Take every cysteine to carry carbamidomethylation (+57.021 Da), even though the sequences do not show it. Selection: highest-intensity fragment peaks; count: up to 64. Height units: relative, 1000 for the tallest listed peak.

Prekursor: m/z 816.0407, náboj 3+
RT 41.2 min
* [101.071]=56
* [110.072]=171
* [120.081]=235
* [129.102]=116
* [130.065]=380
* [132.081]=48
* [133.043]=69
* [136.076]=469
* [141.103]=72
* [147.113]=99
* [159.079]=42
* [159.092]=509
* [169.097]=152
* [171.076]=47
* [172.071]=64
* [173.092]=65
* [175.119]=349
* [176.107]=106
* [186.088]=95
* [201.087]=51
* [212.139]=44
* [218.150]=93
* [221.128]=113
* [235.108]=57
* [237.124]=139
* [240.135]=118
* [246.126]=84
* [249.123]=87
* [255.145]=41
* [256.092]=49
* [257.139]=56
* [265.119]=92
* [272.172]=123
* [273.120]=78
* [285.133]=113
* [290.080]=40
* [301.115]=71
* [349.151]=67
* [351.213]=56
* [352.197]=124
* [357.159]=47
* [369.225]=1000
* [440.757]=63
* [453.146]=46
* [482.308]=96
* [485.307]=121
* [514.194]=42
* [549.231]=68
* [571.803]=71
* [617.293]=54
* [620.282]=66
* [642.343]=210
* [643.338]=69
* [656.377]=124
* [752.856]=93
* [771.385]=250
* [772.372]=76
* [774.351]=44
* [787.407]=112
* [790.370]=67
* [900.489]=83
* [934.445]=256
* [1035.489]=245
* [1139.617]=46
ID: FTGNEIQYGQSWTYECLPPR
Confidence: 0.99
Formula: C110H156N28O34S; Precursor error: -2.3 ppm; Matched intensity: 63%; Bond coverage: 11 of 19; Protein match: Beta-2-glycoprotein 1 (LOC106585643, A0A1S3PIP9)
Annotated peaks: 101.071 imm. Q; 120.081 imm. F; 133.043 imm. C(cam); 136.076 imm. Y; 159.092 imm. W; 172.071 int. GN; 175.119 y1; 186.088 int. GQ; 221.128 a2; 237.124 int. TY-CO; 249.123 b2; 255.145 y2-NH3; 265.119 int. TY; 272.172 y2; 273.120 int. TGN; 290.080 int. EC; 301.115 int. GNE; 349.151 int. QYG; 351.213 y3-H2O; 352.197 y3-NH3; 369.225 y3; 453.146 int. YEC; 482.308 y4; 549.231 b5; 642.343 y5; 771.385 y6; 772.372 b7-H2O; 790.370 b7; 934.445 y7; 1035.489 y8

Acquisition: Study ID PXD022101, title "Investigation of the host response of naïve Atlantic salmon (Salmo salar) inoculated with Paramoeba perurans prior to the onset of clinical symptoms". The sample material stems from Salmo salar. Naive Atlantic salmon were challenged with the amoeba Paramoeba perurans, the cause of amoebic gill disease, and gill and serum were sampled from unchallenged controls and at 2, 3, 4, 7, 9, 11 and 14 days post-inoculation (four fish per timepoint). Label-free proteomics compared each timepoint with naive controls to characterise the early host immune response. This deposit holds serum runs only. For digestion, trypsin was used. How were the spectra acquired? On Q Exactive, using HCD.